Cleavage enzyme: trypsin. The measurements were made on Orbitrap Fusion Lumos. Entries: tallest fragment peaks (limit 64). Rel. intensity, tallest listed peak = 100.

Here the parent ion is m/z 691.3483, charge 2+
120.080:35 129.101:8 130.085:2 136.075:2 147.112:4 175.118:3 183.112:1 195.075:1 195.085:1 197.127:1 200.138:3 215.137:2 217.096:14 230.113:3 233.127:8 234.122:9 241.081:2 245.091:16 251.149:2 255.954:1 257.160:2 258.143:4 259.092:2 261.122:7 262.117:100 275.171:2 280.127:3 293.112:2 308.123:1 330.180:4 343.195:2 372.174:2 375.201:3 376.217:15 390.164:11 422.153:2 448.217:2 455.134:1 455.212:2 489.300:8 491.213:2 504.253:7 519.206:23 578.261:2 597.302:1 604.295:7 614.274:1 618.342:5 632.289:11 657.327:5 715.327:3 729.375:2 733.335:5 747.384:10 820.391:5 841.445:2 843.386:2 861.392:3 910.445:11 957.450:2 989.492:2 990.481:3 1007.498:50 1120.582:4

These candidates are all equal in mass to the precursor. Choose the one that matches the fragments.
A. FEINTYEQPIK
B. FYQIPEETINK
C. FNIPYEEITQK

Result: C, FNIPYEEITQK. In terms of matched b and y ions, the counts are 2 for A, 1 for B and 12 for C.

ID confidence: firm
Matched peaks:
  147.112 y1
  275.171 y2
  376.217 y3
  489.300 y4
  618.342 y5
  747.384 y6
  910.445 y7
  1007.498 y8
  504.253 y8(2+)
  1120.582 y9
  262.117 b2
  375.201 b3
  129.101 y1-18
  130.085 y1-17
  257.160 y2-18
  258.143 y2-17
  729.375 y6-18
  989.492 y8-18
  990.481 y8-17
  245.091 b2-17
  234.122 a2
  197.127 internal IT-18
  215.137 internal IT
  230.113 internal TQ
  233.127 internal PY-28
  241.081 internal EE-18
  259.092 internal EE
  261.122 internal PY
  293.112 internal YE
  343.195 internal ITQ
  372.174 internal EEI
  390.164 internal PYE
  422.153 internal YEE
  519.206 internal PYEE
  632.289 internal PYEEI
  733.335 internal PYEEIT
  120.080 immonium F
  136.075 immonium Y